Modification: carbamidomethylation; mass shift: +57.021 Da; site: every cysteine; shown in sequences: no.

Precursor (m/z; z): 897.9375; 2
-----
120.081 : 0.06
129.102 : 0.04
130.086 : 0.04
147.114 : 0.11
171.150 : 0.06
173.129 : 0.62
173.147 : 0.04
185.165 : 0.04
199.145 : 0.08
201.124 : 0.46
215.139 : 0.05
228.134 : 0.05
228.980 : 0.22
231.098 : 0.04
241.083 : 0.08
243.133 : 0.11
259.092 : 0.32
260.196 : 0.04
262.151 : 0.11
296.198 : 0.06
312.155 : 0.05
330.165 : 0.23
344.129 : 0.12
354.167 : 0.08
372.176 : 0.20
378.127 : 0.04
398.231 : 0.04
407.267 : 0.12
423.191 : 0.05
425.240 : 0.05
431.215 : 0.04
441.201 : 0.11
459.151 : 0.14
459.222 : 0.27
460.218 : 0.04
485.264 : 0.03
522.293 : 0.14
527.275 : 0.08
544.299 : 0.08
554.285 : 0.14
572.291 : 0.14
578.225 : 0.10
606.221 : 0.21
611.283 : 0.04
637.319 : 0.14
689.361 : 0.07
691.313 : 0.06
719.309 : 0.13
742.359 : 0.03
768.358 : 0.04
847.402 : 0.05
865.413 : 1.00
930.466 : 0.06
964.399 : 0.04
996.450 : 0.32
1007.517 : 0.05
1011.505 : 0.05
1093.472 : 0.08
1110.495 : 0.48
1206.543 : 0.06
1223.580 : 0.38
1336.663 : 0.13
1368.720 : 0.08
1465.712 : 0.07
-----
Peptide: SLEELLNMPMDDFIK (confidence 0.99)
Modified residues: none | Calculated mass: 1793.8580 Da | Error: +1.4 ppm | Matched intensity: 80% | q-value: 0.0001 | Measured neutral mass: 1793.860 Da | Order not fixed by the main ion series: S1-L2
Fragment assignments: 865.41 is y7 | 173.13 is a2 | 1110.50 is y9 | 201.12 is b2 | 1223.58 is y10 | 996.45 is y8 | 259.09 is internal-EE | 330.17 is b3 | 606.22 is internal-PMDDF | 372.18 is internal-LEE | 459.15 is internal-PMDD | 572.29 is b5 | 554.29 is b5-H2O | 522.29 is y4 | 637.32 is y5 | 1336.66 is y11 | 719.31 is internal-PMDDFI | 344.13 is internal-PMD | 407.27 is y3 | 147.11 is y1 | 441.20 is b4-H2O | 243.13 is internal-LE | 1093.47 is y9-NH3 | 241.08 is internal-EE-H2O | 354.17 is internal-LEE-H2O | 544.30 is a5 | 1465.71 is y12 | 120.08 is immonium F | 930.47 is b8 | 1206.54 is y10-NH3 | 312.16 is b3-H2O | 847.40 is y7-H2O | 228.13 is internal-LN | 215.14 is internal-LE-CO | 768.36 is y6 | 260.20 is y2 | 129.10 is y1-H2O | 130.09 is y1-NH3 | 378.13 is internal-DDF | 231.10 is internal-EE-CO | 485.26 is internal-LEEL

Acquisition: Peptides were generated by digestion with trypsin. Precursors were fragmented using HCD; instrument: Orbitrap Exploris 480.